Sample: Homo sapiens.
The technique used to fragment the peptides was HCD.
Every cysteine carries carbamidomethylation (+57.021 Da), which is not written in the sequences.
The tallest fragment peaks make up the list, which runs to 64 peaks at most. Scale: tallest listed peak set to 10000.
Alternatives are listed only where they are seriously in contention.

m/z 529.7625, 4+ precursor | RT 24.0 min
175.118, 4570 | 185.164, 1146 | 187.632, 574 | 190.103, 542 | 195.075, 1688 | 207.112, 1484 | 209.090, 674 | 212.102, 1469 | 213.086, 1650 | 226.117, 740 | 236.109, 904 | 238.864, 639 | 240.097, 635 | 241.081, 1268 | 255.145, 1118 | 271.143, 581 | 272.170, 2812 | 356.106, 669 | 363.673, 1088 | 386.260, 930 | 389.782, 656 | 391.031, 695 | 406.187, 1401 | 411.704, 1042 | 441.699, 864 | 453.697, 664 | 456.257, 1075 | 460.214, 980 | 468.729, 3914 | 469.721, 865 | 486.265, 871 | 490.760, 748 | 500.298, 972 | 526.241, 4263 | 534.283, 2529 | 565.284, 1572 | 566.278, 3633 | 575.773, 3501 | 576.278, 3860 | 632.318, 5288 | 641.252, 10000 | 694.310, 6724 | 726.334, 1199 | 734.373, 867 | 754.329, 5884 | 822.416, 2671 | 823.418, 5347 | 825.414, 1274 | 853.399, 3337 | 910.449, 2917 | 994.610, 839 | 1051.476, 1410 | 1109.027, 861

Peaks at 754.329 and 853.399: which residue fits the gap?
A gap of 99.070 fits valine (V), residue mass 99.068.

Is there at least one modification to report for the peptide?
Yes, the following: cyclisation to pyroglutamate on the N-terminus.

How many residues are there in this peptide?
It contains 17 residues.

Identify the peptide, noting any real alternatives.
(-17.03)-QEDERIVLVDNKCKCAR
Conf.: secure
Next best: -

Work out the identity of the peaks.
y1 = 175.118 | a2 = 213.086 | b2 = 241.081 | b3 = 356.106 | y3 = 406.187 | y6++ = 411.704 | y7-NH3++ = 460.214 | y7++ = 468.729 | y8++ = 526.241 | y4 = 534.283 | y9++ = 575.773 | y9++ isotope = 576.278 | y10++ = 632.318 | b5 = 641.252 | y5 = 694.310 | b6 = 754.329 | y6 = 822.416 | a7 = 825.414 | b7 = 853.399 | y8 = 1051.476